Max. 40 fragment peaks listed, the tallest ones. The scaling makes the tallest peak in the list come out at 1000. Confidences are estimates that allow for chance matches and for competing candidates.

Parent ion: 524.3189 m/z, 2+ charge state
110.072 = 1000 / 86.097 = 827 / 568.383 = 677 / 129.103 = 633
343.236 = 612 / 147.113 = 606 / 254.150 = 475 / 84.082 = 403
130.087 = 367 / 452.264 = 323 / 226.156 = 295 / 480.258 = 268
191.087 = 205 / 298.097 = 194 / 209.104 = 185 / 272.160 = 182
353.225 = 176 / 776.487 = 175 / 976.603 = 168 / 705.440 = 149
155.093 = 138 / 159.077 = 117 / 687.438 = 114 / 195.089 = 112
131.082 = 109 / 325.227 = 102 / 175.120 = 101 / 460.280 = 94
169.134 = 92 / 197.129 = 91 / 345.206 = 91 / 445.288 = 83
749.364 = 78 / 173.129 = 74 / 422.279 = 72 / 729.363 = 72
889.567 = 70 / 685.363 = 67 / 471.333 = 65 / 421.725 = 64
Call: ASLAHPKPVK (0.99)
PTMs: none | Molecular formula: C48H82N14O12 | Monoisotopic mass: 1046.6237 Da | Cleavages seen: 8 of 9 | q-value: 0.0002 | Protein's organism: Streptomyces rimosus | Residues the ladder does not order: P8-V9
Fragment matches:
ion	m/z
Imm-K-17	84.082
Imm-L/I	86.097
Imm-H	110.072
y(1)-18	129.103
y(1)-17	130.087
a(2)	131.082
y(1)	147.113
b(2)	159.077
PV-28 internal	169.134
PV internal	197.129
AH internal	209.104
PK internal	226.156
b(3)-18	254.150
b(3)	272.160
y(3)-18	325.227
y(3)	343.236
y(6)(2+)	353.225
PKPV internal	422.279
y(8)(2+)	445.288
a(5)	452.264
y(4)	471.333
b(5)	480.258
y(5)	568.383
y(6)	705.440
y(7)	776.487
y(8)	889.567
y(9)	976.603

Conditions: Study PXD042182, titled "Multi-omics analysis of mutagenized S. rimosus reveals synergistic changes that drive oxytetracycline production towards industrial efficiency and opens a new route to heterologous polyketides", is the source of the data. This one is from Streptomyces rimosus subsp. rimosus. Sample conditions: material: cells. Digestion enzyme: trypsin. MS instrument: Q Exactive HF. Fragment m/z values are singly charged equivalents where a charge could be assigned, and as recorded otherwise.